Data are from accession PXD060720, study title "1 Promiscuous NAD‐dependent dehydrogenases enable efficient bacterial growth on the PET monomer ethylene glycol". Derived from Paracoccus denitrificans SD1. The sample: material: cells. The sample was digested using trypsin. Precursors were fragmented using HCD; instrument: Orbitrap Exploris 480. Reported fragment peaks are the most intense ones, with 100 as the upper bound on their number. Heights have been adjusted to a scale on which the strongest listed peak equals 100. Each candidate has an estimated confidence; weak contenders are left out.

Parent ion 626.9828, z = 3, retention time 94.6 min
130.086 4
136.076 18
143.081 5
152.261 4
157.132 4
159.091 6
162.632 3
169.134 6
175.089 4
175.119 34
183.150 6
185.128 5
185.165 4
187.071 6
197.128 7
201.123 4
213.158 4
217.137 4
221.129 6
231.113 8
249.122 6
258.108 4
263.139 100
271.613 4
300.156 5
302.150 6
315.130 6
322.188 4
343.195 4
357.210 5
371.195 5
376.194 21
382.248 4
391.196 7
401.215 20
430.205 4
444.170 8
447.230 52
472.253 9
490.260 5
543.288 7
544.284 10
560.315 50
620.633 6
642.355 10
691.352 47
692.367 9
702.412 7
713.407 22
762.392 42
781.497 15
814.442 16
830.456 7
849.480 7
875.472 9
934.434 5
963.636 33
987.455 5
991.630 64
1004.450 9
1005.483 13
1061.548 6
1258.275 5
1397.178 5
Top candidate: FTAAVEAQDALAMIASNR - 99%
Modifications: none | Calculated monoisotopic mass: 1877.9305 Da | Precursor mass error: -2.1 ppm | Intensity explained: 43% | Backbone bonds with an ion: 11 of 17 | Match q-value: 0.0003 | Taxon: Paracoccus denitrificans | Neutral mass: 1877.927 Da | Residues whose order the peaks leave open: F1-T2, E6-Q8, D9-A10, S16-N17
Fragment ions: {"y(1)": 175.119, "a(2)": 221.129, "b(2)-H2O": 231.113, "b(2)": 249.122, "int(AVE)": 300.156, "b(3)-H2O": 302.150, "int(AQD)": 315.130, "int(TAAV)": 343.195, "y(3)": 376.194, "b(4)": 391.196, "y(4)-NH3": 430.205, "int(EAQD)": 444.170, "y(4)": 447.230, "b(5)-H2O": 472.253, "b(5)": 490.260, "y(5)-NH3": 543.288, "y(5)": 560.315, "y(6)": 691.352, "y(7)": 762.392, "y(8)": 875.472, "b(10)-NH3": 987.455, "b(10)": 1004.450, "y(10)": 1061.548}